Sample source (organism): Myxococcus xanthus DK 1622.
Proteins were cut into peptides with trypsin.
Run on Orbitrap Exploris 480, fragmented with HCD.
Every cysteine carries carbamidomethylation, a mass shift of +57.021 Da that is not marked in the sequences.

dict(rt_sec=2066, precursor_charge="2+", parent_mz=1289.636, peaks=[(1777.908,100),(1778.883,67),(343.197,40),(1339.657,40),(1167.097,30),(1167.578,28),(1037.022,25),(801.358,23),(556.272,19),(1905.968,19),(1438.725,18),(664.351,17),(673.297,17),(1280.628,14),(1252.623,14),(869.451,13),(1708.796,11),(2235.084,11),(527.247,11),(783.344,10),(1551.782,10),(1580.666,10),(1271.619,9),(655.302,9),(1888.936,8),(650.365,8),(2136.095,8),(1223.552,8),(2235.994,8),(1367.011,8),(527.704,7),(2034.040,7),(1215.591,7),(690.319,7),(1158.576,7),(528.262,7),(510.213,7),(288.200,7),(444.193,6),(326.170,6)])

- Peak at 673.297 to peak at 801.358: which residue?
  It works out to 128.061, which fits glutamine (Q) (residue mass 128.059).

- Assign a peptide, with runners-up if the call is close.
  {"MNPTTQQPELVSSDASEISQFLR": 0.90}

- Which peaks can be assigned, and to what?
  650.365 y5; 1252.623 y11; 1339.657 y12 +S; 1438.725 y13 +V; 1777.908 y16 +PEL; 1905.968 y17 +Q; 2034.040 y18 +Q; 1167.097 y21^2 +PTT; 444.193 b4; 673.297 b6 +TQ; 801.358 b7 +Q; 1888.936 y17-NH3; 1158.576 y21-NH3^2; 1215.591 y22-NH3^2; 783.344 b7-H2O; 1280.628 precursor-H2O^2; 556.272 internal PTTQQ

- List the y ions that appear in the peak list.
  y5, y11, y12, y13, y16, y17, y18 and y21.

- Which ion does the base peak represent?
  The ion observed at m/z 1777.908 is y16. It represents the last 16 residues (PELVSSDASEISQFLR), charge 1+.

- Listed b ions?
  b4, b6 and b7.